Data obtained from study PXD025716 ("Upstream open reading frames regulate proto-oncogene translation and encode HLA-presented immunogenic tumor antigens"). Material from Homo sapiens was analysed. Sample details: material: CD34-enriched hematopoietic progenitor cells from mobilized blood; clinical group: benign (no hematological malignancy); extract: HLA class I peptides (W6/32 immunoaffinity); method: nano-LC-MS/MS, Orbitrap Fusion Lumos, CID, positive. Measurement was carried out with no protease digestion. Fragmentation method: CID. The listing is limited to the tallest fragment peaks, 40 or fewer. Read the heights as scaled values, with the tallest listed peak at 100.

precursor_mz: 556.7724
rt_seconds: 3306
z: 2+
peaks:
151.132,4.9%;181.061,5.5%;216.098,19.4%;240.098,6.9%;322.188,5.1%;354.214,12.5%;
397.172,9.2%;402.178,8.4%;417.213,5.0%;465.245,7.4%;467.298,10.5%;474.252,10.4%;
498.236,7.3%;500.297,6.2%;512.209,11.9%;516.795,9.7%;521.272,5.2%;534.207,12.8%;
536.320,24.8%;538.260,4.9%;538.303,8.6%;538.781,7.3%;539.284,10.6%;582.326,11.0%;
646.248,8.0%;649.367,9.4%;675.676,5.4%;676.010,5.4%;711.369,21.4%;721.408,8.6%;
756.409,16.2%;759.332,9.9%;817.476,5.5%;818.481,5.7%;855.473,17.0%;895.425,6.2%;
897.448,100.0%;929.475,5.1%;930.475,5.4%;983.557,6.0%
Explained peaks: 216.098 is b2, 354.214 is y3, 402.178 is b3, 465.245 is int(DIHV), 467.298 is y4, 498.236 is b8(2+), 582.326 is y5, 646.248 is b5, 711.369 is y6, 759.332 is b6, 897.448 is y7
Best match: SQWEDIHVV
Probability: 99%
Elemental formula: C50H73N13O16; Calculated mass: 1111.5298 Da; Bonds covered: 6 of 8; From protein: Rho GTPase-activating protein 15 (ARHGAP15, Q53QZ3); Location: 343-351; Taxon: Homo sapiens; Order taken from the database: S1-Q2, H7-V8